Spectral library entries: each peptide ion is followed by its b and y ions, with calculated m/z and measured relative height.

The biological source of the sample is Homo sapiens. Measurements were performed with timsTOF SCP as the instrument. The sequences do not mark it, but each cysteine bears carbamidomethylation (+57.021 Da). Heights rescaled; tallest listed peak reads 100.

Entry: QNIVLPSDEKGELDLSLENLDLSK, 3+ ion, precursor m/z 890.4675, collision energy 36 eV
347.229 52 "y3"
356.193 67 "b3"
455.261 48 "b4"
568.345 59 "b5"
689.383 33 "y6"
712.375 45 "b13^2+"
818.425 34 "y7"
931.509 44 "y8"
1003.002 100 "y18^2+"
1018.542 43 "y9"
1051.529 58 "y19^2+"
1108.071 31 "y20^2+"
1157.605 50 "y21^2+"
1359.737 22 "y12"

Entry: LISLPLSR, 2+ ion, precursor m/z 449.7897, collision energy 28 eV
262.151 13 "y2"
314.207 17 "b3"
375.235 12 "y3"
472.288 45 "y4"
585.372 17 "y5"
672.404 100 "y6"
785.488 21 "y7"

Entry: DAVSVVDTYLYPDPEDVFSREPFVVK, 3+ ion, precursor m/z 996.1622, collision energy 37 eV
286.140 63 "b3"
373.172 41 "b4"
472.240 94 "b5"
554.811 71 "y9^2+"
571.309 84 "b6"
686.336 71 "b7"
774.906 85 "y13^2+"
787.383 56 "b8"
880.946 93 "y15^2+"
950.447 36 "b9"
962.478 47 "y16^2+"
1019.020 88 "y17^2+"
1063.531 58 "b10"
1208.589 100 "y20^2+"
1226.594 45 "b11"
1258.123 58 "y21^2+"

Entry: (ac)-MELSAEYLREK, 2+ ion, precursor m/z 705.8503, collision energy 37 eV
303.101 100 "b2"
416.185 53 "b3"
432.257 27 "y3"
503.217 46 "b4"
545.341 46 "y4"
703.297 26 "b6"
708.404 50 "y5"
837.446 5 "y6"
908.484 33 "y7"
979.444 4 "b8"
995.516 35 "y8"
1108.600 18 "y9"
1237.642 21 "y10"

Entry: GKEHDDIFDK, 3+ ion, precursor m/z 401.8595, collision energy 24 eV
341.643 84 "b6^2+"
398.185 57 "b7^2+"
409.208 67 "y3"
445.206 97 "y7^2+"
452.225 63 "b4"
471.719 61 "b8^2+"
509.727 100 "y8^2+"
522.292 44 "y4"
529.233 99 "b9^2+"
567.252 63 "b5"
637.319 54 "y5"
682.279 48 "b6"
795.363 14 "b7"

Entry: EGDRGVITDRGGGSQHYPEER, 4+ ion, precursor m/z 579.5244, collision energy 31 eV
265.632 15 "y4^2+"
304.162 9 "y2"
347.164 12 "y5^2+"
415.693 16 "y6^2+"
433.204 11 "y3"
472.228 10 "b9^2+"
530.257 100 "y4"
550.278 2 "b10^2+"
551.749 2 "y9^2+"
578.789 17 "b11^2+"
580.260 2 "y10^2+"
608.771 14 "y11^2+"
614.289 4 "b6"
635.810 10 "b13^2+"
679.326 22 "b14^2+"
693.320 27 "y5"
727.373 9 "b7"
743.356 68 "b15^2+"
744.335 10 "y13^2+"
811.885 8 "b16^2+"
830.379 13 "y6"
893.417 9 "b17^2+"
943.448 2 "b9"

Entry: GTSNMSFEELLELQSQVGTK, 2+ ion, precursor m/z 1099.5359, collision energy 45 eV
305.182 66 "y3"
360.151 81 "b4"
404.250 74 "y4"
491.192 100 "b5"
532.309 35 "y5"
578.224 87 "b6"
619.341 90 "y6"
725.292 79 "b7"
747.400 41 "y7"
854.335 40 "b8"
860.484 49 "y8"
983.378 52 "b9"
989.526 79 "y9"
1096.462 57 "b10"
1102.610 46 "y10"
1209.546 41 "b11"
1215.694 48 "y11"

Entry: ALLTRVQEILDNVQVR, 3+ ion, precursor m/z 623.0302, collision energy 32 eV
402.246 51 "y3"
501.314 97 "y4"
730.384 86 "y6"
841.981 100 "y14^2+"
843.468 78 "y7"
898.523 10 "y15^2+"
911.531 66 "b8"
1366.769 22 "b12"

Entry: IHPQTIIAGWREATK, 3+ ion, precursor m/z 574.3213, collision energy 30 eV
251.150 100 "b2"
319.198 32 "y3"
348.203 25 "b3"
424.225 54 "y7^2+"
448.240 11 "y4"
459.743 41 "y8^2+"
476.262 35 "b4"
516.285 47 "y9^2+"
577.309 32 "b5"
604.341 24 "y5"
623.351 33 "y11^2+"
687.380 50 "y12^2+"
690.393 24 "b6"
735.907 67 "y13^2+"
737.402 44 "b13^2+"
787.926 37 "b14^2+"
790.421 21 "y6"
847.442 19 "y7"
918.479 31 "y8"
1031.563 28 "y9"
1144.647 13 "y10"
1245.695 27 "y11"

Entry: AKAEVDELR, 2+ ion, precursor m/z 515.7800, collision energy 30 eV
271.176 38 "b3"
288.203 62 "y2"
417.246 59 "y3"
499.287 39 "b5"
532.273 30 "y4"
614.314 24 "b6"
631.341 100 "y5"
743.357 50 "b7"
760.384 37 "y6"
831.421 69 "y7"
856.441 4 "b8"

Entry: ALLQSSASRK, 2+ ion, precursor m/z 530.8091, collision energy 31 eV
298.213 45 "b3"
303.214 15 "y2"
390.246 24 "y3"
426.271 21 "b4"
461.283 29 "y4"
513.303 23 "b5"
548.315 62 "y5"
600.335 17 "b6"
635.347 100 "y6"
763.406 65 "y7"
876.490 38 "y8"

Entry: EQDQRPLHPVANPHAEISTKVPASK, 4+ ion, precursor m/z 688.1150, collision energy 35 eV
234.145 84 "y2"
373.135 12 "b3"
402.235 100 "y4"
434.220 53 "b7^2+"
465.785 49 "y9^2+"
501.194 61 "b4"
501.303 58 "y5"
502.749 73 "b8^2+"
530.306 50 "y10^2+"
565.824 49 "y11^2+"
600.810 11 "b10^2+"
629.398 51 "y6"
634.354 46 "y12^2+"
636.328 81 "b11^2+"
657.295 49 "b5"
682.880 50 "y13^2+"
693.350 89 "b12^2+"
730.446 55 "y7"
739.902 48 "y14^2+"
741.876 57 "b13^2+"
775.420 50 "y15^2+"
810.406 55 "b14^2+"
817.478 47 "y8"
824.954 46 "y16^2+"
845.924 33 "b15^2+"
867.432 78 "b7"
873.481 47 "y17^2+"
930.562 32 "y9"
966.987 34 "b17^2+"
1004.491 38 "b8"
1010.503 12 "b18^2+"
1059.604 42 "y10"
1125.075 35 "b20^2+"
1130.642 25 "y11"
1364.753 19 "y13"